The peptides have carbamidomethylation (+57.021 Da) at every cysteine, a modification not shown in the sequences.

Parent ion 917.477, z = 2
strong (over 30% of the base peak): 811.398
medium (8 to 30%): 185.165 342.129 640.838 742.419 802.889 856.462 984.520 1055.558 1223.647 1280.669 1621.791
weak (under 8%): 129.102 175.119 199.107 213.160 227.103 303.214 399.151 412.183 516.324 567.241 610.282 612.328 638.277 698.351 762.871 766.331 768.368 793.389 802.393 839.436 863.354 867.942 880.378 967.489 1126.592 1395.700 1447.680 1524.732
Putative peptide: VIPEDGPAAQNPENVKR (secure)
Formula: C78H128N24O27; Intensity explained: 93%; Source protein: 2-oxoglutarate dehydrogenase complex component E1 (OGDH, Q02218); Protein's organism: Homo sapiens; Precursor neutral mass: 1832.939 Da
Fragment matches:
175.119  y1
185.165  a2
199.107  int PE-28
213.160  b2
227.103  int PE
303.214  y2
342.129  int PED
399.151  int PEDG
516.324  y4
567.241  int PEDGPA
612.328  y11^2+
640.838  y12^2+
698.351  y13^2+
742.419  y6
762.871  y14^2+
802.393  y15-18^2+
802.889  y15-17^2+
811.398  y15^2+
839.436  y7-17
856.462  y7
867.942  y16^2+
967.489  y8-17
984.520  y8
1055.558  y9
1126.592  y10
1223.647  y11
1280.669  y12
1395.700  y13
1524.732  y14
1621.791  y15

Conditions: Sample source (organism): Homo sapiens. Experimental condition: material: right atrium biopsy; clinical group: mitral valve regurgitation; fraction: 6. Digestion of the proteins employed trypsin. The mass spectrometer used was Q Exactive, with HCD as the fragmentation method.